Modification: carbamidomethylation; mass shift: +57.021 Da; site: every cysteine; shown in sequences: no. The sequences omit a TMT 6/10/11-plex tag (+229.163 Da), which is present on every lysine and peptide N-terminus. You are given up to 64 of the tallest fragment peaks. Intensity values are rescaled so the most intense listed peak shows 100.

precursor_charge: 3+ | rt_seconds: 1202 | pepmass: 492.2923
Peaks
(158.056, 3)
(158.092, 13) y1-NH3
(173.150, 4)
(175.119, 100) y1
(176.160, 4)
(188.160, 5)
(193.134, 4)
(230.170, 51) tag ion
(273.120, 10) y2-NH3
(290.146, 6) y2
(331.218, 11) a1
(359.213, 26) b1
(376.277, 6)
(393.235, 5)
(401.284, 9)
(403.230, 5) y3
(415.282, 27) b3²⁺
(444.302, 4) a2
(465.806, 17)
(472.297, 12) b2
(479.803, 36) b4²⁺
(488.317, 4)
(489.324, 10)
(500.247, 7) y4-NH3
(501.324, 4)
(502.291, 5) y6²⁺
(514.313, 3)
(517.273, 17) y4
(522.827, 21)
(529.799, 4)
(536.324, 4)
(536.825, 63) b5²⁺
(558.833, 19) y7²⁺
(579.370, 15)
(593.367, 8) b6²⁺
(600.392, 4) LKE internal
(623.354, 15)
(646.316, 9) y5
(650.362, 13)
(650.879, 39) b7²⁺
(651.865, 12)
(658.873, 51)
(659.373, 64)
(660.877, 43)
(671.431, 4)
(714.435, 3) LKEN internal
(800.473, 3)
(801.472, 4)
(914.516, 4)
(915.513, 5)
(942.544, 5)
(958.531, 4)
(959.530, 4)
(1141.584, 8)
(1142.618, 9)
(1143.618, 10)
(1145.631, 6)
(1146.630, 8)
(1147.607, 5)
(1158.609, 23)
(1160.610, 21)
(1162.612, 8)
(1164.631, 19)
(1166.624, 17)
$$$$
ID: ELKENLDR
How sure: 0.99
Theoretical neutral mass: 1473.8557 Da; Precursor error: -0.4 ppm; Share of listed intensity explained: 49%; Backbone bonds with an ion: 7 of 7; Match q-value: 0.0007; Order not shown by the fragments: none

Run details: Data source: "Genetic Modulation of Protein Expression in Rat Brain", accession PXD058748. Species sampled: Rattus norvegicus. Sample details: material: whole brain. Enzyme used for proteolysis: trypsin. Recorded with HCD fragmentation (instrument: Orbitrap Fusion).